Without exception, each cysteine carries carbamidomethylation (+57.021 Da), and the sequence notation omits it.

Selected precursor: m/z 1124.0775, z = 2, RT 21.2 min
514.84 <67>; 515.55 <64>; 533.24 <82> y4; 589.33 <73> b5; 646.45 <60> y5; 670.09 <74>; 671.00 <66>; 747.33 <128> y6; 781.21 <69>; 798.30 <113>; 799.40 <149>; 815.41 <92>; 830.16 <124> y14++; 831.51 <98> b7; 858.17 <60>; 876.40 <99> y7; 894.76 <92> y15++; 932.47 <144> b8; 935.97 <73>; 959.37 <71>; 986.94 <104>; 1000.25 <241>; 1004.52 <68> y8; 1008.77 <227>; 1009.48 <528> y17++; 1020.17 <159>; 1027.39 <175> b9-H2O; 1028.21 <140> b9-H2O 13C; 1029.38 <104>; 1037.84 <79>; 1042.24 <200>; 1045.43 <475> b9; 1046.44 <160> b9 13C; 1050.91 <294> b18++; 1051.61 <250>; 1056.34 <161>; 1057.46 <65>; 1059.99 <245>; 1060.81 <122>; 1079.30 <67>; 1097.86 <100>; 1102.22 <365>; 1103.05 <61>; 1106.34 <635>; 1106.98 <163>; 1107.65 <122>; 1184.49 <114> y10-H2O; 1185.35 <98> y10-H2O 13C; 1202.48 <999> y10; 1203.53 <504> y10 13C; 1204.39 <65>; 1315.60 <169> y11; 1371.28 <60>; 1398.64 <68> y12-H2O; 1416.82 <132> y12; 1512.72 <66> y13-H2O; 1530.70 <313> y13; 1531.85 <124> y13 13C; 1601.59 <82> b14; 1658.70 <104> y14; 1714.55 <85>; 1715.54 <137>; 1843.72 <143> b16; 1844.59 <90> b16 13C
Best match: TETQEKNTLPTKETIEQEK
P(correct): 99%
Elemental formula: C94H159N25O38
Error: +5.6 ppm
Species: Homo sapiens
Neutral mass: 2246.140 Da
Order not shown by the fragments: T1-E2, T3-Q4, P10-T11, Q17-E18

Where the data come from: Species: Homo sapiens. Experimental condition: material: cultured cells; health: colorectal cancer; mixed cell lines: SW480 (non-metastatic) and SW620 (metastatic). Proteins were subjected to digestion with trypsin. Instrument of acquisition: LTQ Orbitrap Velos. Fragment m/z values are accurate only to about 0.5.